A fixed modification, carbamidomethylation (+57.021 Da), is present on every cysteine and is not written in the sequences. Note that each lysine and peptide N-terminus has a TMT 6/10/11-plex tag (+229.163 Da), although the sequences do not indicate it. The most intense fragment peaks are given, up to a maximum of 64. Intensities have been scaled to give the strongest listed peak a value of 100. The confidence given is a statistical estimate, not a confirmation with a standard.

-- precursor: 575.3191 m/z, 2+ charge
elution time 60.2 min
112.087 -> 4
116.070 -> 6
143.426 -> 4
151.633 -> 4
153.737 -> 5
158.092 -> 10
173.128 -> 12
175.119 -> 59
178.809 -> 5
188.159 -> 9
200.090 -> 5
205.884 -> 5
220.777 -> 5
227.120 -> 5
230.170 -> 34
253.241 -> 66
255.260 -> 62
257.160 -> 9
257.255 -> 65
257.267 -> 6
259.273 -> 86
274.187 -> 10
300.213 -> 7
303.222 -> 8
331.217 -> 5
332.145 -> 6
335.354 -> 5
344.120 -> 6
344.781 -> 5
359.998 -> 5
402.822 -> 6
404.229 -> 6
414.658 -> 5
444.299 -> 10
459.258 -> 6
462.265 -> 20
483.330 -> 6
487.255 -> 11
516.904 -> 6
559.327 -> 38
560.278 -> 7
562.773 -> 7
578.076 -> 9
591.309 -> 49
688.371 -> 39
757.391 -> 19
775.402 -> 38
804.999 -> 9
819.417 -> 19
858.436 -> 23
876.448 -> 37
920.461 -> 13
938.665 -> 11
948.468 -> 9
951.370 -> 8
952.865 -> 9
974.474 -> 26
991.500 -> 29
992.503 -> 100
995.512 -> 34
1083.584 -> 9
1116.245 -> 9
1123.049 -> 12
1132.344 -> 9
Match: TLDESTVR 0.99
Molecular formula: C45[13C]4H85N12[15N]O18 | Calculated monoisotopic mass: 1148.6240 Da | Error: -0.3 ppm | Backbone bonds with an ion: 7 of 7 | Protein match: glutamine--fructose-6-phosphate transaminase (isomerizing) (MGAL_10B021185, A0A8B6EZL0) | Neutral mass: 1148.624 Da | Order taken from the database: none
Labelled peaks: {"y1": 175.119, "y2": 274.187, "y4": 462.265, "y5": 591.309, "y7": 819.417, "b1": 331.217, "b2": 444.299, "b3": 559.327, "b4": 688.371, "b5": 775.402, "b6": 876.448, "y1-17": 158.092, "y2-17": 257.160, "b5-18": 757.391, "b6-18": 858.436, "a1": 303.222, "imm. R-17": 112.087, "intact tag": 230.170}

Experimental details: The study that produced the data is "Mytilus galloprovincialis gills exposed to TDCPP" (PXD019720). Species sampled: Mytilus galloprovincialis. The sample: run type: fraction series; material: gills; mixed conditions: control, solvent control (acetone) and TDCPP 10 µg/L at 7 and 28 days; extract: high pH reversed-phase peptide fraction; fraction: fraction 1. Proteolytic enzyme: trypsin. Acquisition was done on LTQ Orbitrap Elite.